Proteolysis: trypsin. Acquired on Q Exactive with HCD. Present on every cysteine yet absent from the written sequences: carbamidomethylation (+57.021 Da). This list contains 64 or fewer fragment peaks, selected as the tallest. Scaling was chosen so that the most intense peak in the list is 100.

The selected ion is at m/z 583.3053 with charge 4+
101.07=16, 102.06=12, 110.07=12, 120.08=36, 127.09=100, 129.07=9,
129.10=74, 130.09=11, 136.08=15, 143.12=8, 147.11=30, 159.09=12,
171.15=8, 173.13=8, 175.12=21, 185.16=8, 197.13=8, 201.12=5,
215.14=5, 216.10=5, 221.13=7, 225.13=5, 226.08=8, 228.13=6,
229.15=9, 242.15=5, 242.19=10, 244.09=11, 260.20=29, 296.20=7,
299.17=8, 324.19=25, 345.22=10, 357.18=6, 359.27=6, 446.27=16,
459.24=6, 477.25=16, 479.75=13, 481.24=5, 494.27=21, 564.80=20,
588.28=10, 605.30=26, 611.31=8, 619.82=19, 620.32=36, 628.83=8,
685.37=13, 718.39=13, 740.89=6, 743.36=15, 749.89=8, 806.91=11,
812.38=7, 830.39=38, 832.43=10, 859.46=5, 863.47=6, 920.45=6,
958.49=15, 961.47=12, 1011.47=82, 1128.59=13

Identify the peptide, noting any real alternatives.
KGGSFQLNELQGLKSCHTGLR (confidence 0.99)

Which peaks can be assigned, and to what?
101.07 is Imm-Q, 102.06 is Imm-E, 110.07 is Imm-H, 120.08 is Imm-F, 175.12 is y1, 216.10 is internal NE-CO, 226.08 is internal NE-H2O, 228.13 is internal LN, 242.15 is internal QL, 242.19 is internal LK, 244.09 is internal NE, 299.17 is internal LQG, 345.22 is y3, 357.18 is internal LNE, 446.27 is y4, 459.24 is b5-H2O, 477.25 is b5, 479.75 is y8++, 481.24 is b9++, 564.80 is y10++, 588.28 is b6-NH3, 605.30 is b6, 619.82 is y11-H2O++, 620.32 is y11-NH3++, 628.83 is y11++, 685.37 is y12++, 718.39 is b7, 740.89 is y13-H2O++, 743.36 is y6, 749.89 is y13++, 806.91 is y14++, 812.38 is y7-H2O, 830.39 is y7, 832.43 is b8, 958.49 is y8, 961.47 is b9, 1128.59 is y10